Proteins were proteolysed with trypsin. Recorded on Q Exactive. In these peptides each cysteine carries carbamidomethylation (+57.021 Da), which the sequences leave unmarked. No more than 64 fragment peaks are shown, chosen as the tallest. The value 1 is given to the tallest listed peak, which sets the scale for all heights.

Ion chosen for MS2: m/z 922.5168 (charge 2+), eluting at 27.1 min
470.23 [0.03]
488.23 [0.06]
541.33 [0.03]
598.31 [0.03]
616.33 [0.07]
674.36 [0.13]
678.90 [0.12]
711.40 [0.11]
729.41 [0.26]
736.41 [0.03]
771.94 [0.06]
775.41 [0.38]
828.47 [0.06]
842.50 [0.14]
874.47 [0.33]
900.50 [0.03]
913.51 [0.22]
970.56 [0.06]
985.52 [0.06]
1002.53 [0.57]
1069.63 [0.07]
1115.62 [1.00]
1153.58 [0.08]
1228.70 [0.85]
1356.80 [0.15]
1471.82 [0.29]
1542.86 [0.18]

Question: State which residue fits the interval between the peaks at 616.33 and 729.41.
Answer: Taking the difference yields 113.08, in agreement with leucine or isoleucine (L/I), residue mass 113.08.

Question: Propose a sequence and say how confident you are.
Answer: STLADKLLQVTGTVQNR
Certainty: confident

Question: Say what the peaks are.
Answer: b5-18 (470.23), b5 (488.23), b6-18 (598.31), b6 (616.33), y6 (674.36), y12^2+ (678.90), b7-18 (711.40), b7 (729.41), y13^2+ (736.41), y14^2+ (771.94), y7 (775.41), y15^2+ (828.47), b8 (842.50), y8 (874.47), prec-18^2+ (913.51), b9 (970.56), y9 (1002.53), b10 (1069.63), y10 (1115.62), y11 (1228.70), y12 (1356.80), y13 (1471.82), y14 (1542.86)

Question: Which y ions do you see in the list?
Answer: y6, y7, y8, y9, y10, y11, y12, y13, y14 and y15.

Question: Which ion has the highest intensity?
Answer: Peak m/z 1115.62 -> y10: the last 10 residues (LQVTGTVQNR), charge 1+.

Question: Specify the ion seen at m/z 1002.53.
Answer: m/z 1002.53 is labelled y9, which refers to the last 9 residues (QVTGTVQNR), charge 1+.